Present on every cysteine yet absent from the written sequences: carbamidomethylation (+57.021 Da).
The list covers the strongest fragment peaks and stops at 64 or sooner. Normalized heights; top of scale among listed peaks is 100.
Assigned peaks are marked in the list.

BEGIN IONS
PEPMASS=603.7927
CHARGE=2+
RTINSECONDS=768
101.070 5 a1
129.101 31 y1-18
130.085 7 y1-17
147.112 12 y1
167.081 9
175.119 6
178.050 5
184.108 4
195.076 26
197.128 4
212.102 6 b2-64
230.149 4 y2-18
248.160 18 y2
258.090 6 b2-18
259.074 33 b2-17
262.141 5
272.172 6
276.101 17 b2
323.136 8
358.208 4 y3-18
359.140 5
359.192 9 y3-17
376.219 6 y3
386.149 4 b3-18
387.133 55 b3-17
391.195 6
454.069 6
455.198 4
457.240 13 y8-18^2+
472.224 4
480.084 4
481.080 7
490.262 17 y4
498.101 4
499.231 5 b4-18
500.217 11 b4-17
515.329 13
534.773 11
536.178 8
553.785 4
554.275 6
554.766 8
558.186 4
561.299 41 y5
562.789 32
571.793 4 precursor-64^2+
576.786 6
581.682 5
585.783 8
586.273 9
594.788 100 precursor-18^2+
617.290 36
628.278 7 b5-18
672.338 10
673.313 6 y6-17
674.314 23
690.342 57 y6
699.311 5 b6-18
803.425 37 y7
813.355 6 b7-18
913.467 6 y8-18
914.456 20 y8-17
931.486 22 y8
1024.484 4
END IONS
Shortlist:
* QM(+15.99)QLEANQTK | 99%
Mods: oxidation on M2; Chemical formula: C48H83N15O19S; Share of listed intensity explained: 66%; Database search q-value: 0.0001; From protein: Protein chup1 (KIW84_022918, A0A9D4YBM3); Measured neutral mass: 1205.571 Da

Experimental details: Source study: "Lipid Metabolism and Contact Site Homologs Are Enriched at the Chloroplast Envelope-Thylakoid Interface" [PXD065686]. Sample species: Lathyrus oleraceus. Sample conditions: material: chloroplast membrane fraction; extract: sucrose gradient membrane fraction, in-gel tryptic digest. The digestion used trypsin. For these measurements the instrument was Orbitrap Eclipse.